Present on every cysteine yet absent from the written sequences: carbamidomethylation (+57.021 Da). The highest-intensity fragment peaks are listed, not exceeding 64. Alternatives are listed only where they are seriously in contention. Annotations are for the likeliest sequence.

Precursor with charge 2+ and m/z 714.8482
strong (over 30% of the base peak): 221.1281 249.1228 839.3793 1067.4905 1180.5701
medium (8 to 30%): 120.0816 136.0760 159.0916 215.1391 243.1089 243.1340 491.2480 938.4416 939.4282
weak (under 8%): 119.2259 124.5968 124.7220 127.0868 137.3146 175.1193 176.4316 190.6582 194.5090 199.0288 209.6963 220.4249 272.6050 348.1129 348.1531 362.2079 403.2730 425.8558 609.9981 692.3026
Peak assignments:
- 692.3026: y6
- 839.3793: y7 +F
- 938.4416: y8 +V
- 1067.4905: y9 +E
- 1180.5701: y10 +I
- 249.1228: b2 +TF
- 362.2079: b3 +I
- 491.2480: b4 +E
- 221.1281: a2
- 215.1391: internal IE-CO
- 243.1340: internal IE
- 120.0816: imm(F)
Plausible peptides:
1. TFIEVFDEEATK (prob. 0.90)
Modifications: none | Molecular formula: C65H97N13O23 | Bond coverage: 5 of 11 | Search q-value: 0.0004 | Protein: GMP synthase [glutamine-hydrolyzing] (guaA, Q9HXM6) | Species: Pseudomonas aeruginosa | Observed mass: 1427.682 Da | Residues the ladder does not order: T1-F2, D7-K12

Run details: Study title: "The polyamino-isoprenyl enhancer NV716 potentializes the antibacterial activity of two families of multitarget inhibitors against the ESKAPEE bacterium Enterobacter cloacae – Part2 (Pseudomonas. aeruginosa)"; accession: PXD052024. This sample is of Pseudomonas aeruginosa BWHPSA046 origin. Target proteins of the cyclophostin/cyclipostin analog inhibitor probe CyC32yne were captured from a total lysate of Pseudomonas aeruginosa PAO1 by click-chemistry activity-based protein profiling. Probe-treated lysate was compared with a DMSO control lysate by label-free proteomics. Recorded for this sample: strain: PAO1; material: total cell lysate; extract: streptavidin enrichment of desthiobiotin-clicked proteins. Enzyme: trypsin. Spectrometer: Q Exactive Plus. The peak lists were processed by MaxQuant, which moves fragments of known charge to their 1+ m/z.